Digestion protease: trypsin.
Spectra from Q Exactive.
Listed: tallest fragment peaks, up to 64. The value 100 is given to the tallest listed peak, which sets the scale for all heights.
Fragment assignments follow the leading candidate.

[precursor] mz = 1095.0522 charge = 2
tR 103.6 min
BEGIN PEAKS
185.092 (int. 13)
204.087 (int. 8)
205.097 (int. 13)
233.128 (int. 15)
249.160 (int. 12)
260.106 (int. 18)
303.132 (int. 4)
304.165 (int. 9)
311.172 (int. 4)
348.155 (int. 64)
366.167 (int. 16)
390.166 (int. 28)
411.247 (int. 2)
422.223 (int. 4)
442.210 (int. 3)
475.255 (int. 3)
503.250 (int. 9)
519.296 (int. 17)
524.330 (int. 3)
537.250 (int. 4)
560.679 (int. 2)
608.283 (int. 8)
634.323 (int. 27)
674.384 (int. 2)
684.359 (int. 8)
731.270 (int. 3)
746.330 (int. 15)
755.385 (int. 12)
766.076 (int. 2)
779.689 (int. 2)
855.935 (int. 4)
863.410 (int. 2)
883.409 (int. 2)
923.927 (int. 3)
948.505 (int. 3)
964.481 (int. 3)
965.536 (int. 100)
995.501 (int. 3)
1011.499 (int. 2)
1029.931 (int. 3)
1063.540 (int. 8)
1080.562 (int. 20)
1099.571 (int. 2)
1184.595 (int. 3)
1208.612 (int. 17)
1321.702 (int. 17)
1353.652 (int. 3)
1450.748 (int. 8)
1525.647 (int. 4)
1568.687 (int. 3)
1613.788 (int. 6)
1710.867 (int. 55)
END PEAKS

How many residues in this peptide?
It contains 18 residues.

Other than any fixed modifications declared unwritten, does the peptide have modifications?
Yes, it is modified: carbamidomethylation on C14.

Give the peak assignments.
411.247 y(3) +HVR
524.330 y(4) +L
684.359 y(5) +C(+57.02)
965.536 y(8) +PIA
1080.562 y(9) +D
1208.612 y(10) +Q
1321.702 y(11) +L
1450.748 y(12) +E
1710.867 y(14) +PY
855.935 y(14)++
366.167 b(3) +TTY
948.505 y(8)-NH3
1063.540 y(9)-NH3
185.092 b(2)-H2O
348.155 b(3)-H2O
390.166 internal-PYE
442.210 internal-PIAC(+57.02)
475.255 internal-TYIP
503.250 internal-IPYE
746.330 internal-PYELQD

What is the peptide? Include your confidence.
* TTYIPYELQDPIAC(+57.02)LHVR	almost certain